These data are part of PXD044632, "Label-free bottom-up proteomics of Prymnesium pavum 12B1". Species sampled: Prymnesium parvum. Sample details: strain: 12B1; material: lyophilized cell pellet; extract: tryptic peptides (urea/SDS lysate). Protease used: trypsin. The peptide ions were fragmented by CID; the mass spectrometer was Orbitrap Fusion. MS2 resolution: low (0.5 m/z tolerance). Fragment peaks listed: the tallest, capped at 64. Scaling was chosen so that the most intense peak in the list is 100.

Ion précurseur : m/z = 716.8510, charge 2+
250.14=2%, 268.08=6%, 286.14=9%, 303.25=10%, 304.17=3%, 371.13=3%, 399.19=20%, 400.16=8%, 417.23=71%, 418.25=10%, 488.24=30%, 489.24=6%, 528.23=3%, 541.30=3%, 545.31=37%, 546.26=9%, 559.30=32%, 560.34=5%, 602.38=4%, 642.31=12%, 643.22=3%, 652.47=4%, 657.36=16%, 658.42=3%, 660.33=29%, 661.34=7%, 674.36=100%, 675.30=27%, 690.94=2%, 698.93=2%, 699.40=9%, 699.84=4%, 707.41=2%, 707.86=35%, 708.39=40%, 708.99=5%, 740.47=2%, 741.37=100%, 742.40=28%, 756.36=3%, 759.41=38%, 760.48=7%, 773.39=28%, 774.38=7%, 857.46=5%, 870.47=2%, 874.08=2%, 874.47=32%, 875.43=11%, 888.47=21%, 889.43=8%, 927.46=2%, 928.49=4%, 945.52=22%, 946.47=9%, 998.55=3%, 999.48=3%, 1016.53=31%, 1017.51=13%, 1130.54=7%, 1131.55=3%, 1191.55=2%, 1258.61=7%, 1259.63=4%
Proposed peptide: (ac)-SSSIAATVEQNQR (confident, 99%)
PTMs: acetylation on the N-terminus; Formula: C57H97N19O24; Calculated mass: 1431.6954 Da; Error: -5.5 ppm; Protein: Small ribosomal subunit protein uS17 (AB1Y20_013317, A0AB34IKV7); Location: 2-14; Species: Prymnesium parvum; Measured neutral mass: 1431.687 Da
Assigned peaks:
ion	m/z
y2	303.25
y4	545.31
y5	674.36
y6	773.39
y7	874.47
y8	945.52
y9	1016.53
y12 2+	652.47
b3	304.17
b5	488.24
b6	559.30
b7	660.33
b8	759.41
b9	888.47
b11	1130.54
b12	1258.61
y4-NH3	528.23
y5-NH3	657.36
y6-NH3	756.36
y7-NH3	857.46
y8-H2O	927.46
y8-NH3	928.49
b6-H2O	541.30
b7-H2O	642.31
b8-H2O	741.37
b9-H2O	870.47
b3-H2O or y2-NH3	286.14
b4-H2O or y3-H2O	399.19
y3 or b4	417.23
precursor-H2O 2+	707.86
b5 M+1	489.24
y4 M+1	546.26
b6 M+1	560.34
b7-H2O M+1	643.22
y5-NH3 M+1	658.42
b7 M+1	661.34
y5 M+1	675.30
b8-H2O M+1	742.40
b8 M+1	760.48
y6 M+1	774.38
y7 M+1	875.43
b9 M+1	889.43
y8 M+1	946.47
y9 M+1	1017.51
b11 M+1	1131.55
b12 M+1	1259.63